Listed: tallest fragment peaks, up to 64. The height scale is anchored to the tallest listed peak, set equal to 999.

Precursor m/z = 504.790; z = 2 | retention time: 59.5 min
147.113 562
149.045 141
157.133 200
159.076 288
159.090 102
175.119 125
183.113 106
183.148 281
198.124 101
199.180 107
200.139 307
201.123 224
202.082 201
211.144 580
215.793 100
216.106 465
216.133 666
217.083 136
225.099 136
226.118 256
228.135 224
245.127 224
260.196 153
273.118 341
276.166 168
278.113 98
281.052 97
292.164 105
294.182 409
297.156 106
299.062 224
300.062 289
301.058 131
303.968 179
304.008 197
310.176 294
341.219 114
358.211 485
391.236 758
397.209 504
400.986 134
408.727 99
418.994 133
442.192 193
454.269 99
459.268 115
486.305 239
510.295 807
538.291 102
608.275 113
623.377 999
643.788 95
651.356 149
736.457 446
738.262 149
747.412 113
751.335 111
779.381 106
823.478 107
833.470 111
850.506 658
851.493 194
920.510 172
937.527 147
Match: ASNLLLSYK (0.99)
Intensity explained: 37%
Bond coverage: 8 of 8
Taxon: Bos taurus
Order not fixed by the main ion series: none
Ions assigned:
- 147.11: y1
- 159.08: b2
- 245.13: a3
- 273.12: b3
- 292.16: y2-H2O
- 310.18: y2
- 341.22: int(NLL)
- 397.21: y3
- 510.30: y4
- 623.38: y5
- 736.46: y6
- 833.47: y7-NH3
- 850.51: y7
- 920.51: y8-NH3
- 937.53: y8

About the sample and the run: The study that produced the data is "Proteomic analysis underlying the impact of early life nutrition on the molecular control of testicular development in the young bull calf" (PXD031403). Biological source: Bos taurus. Sample conditions: material: testes parenchyma. Digestion was done with trypsin. Tandem mass spectra were obtained on Q Exactive by means of HCD fragmentation.